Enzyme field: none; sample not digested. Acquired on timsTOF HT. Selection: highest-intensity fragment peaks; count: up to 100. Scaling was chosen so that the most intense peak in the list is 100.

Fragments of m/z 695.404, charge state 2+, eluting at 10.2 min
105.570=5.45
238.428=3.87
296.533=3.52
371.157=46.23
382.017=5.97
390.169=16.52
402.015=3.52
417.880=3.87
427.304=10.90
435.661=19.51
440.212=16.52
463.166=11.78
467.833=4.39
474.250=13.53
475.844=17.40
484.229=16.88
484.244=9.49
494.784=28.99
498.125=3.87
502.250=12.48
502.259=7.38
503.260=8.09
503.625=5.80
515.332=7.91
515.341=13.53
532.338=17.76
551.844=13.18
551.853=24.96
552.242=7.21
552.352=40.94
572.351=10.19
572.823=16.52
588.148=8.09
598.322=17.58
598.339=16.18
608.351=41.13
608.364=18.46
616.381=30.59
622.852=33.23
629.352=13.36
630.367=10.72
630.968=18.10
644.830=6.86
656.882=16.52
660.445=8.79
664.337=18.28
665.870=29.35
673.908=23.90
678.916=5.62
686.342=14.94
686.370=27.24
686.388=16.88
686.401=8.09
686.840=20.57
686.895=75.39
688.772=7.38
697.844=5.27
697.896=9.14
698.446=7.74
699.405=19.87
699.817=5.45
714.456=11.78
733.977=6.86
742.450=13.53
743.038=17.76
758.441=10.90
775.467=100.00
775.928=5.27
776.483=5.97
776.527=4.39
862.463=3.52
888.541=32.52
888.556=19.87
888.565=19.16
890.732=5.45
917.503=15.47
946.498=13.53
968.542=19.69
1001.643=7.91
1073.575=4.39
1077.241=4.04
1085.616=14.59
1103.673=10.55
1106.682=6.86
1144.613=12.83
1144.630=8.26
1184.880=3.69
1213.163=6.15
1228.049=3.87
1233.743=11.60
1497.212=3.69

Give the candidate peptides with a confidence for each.
GTETIIDKSKAVK
Certainty: secure

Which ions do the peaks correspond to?
b4-H2O 371.157 | y4-H2O 427.304 | b5-H2O 484.244 | b5 502.250 | y5 532.338 | y10²⁺ 551.844 | b11²⁺ 572.823 | y6 660.445 | precursor-H2O²⁺ 686.401 | precursor-NH3²⁺ 686.895 | y7-NH3 758.441 | y7 775.467 | y8 888.556 | y9 1001.643 | b10 1073.575 | b11 1144.613

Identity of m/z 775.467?
The annotation at m/z 775.467 is y7, which stands for the last 7 residues (DKSKAVK), charge 1+.

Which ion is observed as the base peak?
m/z 775.467 is due to y7, that is, the last 7 residues (DKSKAVK), charge 1+.

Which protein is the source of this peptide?
Hydroxymethylglutaryl-CoA synthase, mitochondrial (Hmgcs2, P54869), residues 130 to 142.